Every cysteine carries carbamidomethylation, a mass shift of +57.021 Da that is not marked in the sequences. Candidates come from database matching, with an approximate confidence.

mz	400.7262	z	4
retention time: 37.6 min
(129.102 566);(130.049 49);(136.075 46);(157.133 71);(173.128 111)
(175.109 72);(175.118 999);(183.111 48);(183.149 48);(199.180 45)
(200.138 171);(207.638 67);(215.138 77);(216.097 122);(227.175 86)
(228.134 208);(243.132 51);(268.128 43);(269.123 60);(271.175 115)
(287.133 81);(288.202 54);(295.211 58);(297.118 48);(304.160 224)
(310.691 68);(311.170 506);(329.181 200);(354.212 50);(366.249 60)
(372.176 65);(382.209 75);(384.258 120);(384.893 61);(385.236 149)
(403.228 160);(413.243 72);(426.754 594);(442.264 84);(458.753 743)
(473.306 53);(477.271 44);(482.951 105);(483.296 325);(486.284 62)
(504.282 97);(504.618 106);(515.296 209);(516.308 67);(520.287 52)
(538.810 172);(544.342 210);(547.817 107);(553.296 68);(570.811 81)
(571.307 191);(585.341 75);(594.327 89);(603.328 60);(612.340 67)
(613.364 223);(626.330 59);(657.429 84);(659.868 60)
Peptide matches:
- AKLEELM[Oxidation]RPIVER - very strong, 99%
Modified residues: oxidation on M7
Theoretical neutral mass: 1598.8814 Da
Backbone bonds with an ion: 10 of 12
Organism: Nitrososphaera viennensis
Precursor neutral mass: 1598.876 Da
Peak annotations: {"175.118": "y1 +R", "304.160": "y2 +E", "403.228": "y3 +V", "516.308": "y4 +I", "613.364": "y5 +P", "385.236": "y6 2+ +R", "458.753": "y7 2+ +M[Oxidation]", "515.296": "y8 2+ +L", "200.138": "b2 +AK", "442.264": "b4 +LE", "571.307": "b5 +E", "287.133": "y2-NH3", "426.754": "y7-CH4SO 2+", "483.296": "y8-CH4SO 2+", "570.811": "y9-H2O 2+", "183.111": "b2-NH3", "295.211": "b3-H2O", "553.296": "b5-H2O", "372.176": "internal LEE"}

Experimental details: The sample material stems from Nitrososphaera viennensis EN76. The study investigates the subunit composition and structure of the archaeal ammonia monooxygenase (AMO) complex. This dataset holds the in-gel DSSO cross-linking of the AMO band cut from a blue-native PAGE gel of Nitrososphaera viennensis membrane extracts, one sample measured with and without FAIMS at several compensation voltages. The protease here was trypsin. The instrument in this experiment was Q Exactive HF; ions were fragmented by HCD.